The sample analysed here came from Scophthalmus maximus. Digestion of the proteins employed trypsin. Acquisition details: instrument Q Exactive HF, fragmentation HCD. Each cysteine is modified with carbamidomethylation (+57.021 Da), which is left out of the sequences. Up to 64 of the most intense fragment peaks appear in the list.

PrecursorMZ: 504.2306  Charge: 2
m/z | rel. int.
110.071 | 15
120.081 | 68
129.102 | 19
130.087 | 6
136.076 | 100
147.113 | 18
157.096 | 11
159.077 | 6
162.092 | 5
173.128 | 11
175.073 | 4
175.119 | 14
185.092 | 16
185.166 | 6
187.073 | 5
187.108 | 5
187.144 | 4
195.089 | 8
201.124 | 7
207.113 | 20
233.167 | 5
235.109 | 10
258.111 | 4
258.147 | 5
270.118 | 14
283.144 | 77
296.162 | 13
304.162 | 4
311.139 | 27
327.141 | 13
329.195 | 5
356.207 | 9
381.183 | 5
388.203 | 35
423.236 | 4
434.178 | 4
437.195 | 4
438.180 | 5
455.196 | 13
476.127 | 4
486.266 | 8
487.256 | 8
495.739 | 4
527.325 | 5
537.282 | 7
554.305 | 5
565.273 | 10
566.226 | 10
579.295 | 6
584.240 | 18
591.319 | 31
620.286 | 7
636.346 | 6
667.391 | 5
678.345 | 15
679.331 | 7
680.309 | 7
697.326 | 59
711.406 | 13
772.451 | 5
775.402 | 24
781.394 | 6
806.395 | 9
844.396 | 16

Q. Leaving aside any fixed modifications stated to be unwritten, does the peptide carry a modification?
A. Modifications to report: none.

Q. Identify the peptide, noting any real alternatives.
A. YFLEQGHN
Certainty: 99%

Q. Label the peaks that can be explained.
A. imm. H 110.071, imm. F 120.081, imm. Y 136.076, internal GH 195.089, y2+ 270.118, a2+ 283.144, b2+ 311.139, y3+ 327.141, y4-NH3+ 438.180, y4+ 455.196, y5-H2O+ 566.226, y5+ 584.240, y6-NH3+ 680.309, y6+ 697.326, y7+ 844.396

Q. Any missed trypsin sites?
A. It has none.